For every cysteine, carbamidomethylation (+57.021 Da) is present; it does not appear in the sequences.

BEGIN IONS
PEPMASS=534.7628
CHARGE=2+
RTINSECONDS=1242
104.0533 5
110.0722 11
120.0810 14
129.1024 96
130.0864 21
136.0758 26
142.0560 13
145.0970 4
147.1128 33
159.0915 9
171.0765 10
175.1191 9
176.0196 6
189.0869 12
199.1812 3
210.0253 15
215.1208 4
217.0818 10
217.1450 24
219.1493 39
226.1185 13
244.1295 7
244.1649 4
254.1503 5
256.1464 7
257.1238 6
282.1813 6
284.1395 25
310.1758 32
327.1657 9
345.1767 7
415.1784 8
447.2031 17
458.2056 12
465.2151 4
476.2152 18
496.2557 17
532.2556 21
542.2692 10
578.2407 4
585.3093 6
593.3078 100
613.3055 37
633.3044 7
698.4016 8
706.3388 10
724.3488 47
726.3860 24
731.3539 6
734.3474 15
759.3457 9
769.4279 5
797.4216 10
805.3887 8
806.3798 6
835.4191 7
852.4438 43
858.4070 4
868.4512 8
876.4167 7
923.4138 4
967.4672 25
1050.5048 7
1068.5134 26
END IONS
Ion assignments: 593.31 (y4), 129.10 (y1-18), 724.35 (y5), 852.44 (y6), 147.11 (y1), 310.18 (y2), 1068.51 (prec), 136.08 (imm(Y)), 967.47 (y7), 284.14 (int PW), 130.09 (y1-17), 476.22 (b4), 496.26 (y3), 447.20 (int PWY), 189.09 (a2), 458.21 (b4-18), 217.08 (b2), 159.09 (imm(W)), 327.17 (b3-18), 759.35 (b6), 415.18 (int MPW), 835.42 (y6-17), 244.13 (int DK), 345.18 (b3), 256.15 (int PW-28), 731.35 (a6), 104.05 (imm(M)), 578.24 (int MPWY)
Best match: TDKMPWYK, probability 0.99
Modified residues: none | Molecular formula: C50H73N11O13S | Mass error: +0.0 ppm | Share of listed intensity explained: 62% | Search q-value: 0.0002 | Order not shown by the fragments: none
Likely also present: RNEAAALAATTPMER, 3+, precursor 534.61. Ions: 175.12 (y1), 532.26 (y4), 542.27 (b5), 613.31 (b6), 633.30 (y5), 726.39 (b7), 734.35 (y6), 797.42 (b8), 805.39 (y7)

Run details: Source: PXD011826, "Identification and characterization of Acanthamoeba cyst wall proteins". The sample originates from Acanthamoeba castellanii str. Neff. Sample conditions: strain: Neff; material: purified mature cyst walls. Cleavage enzyme: trypsin.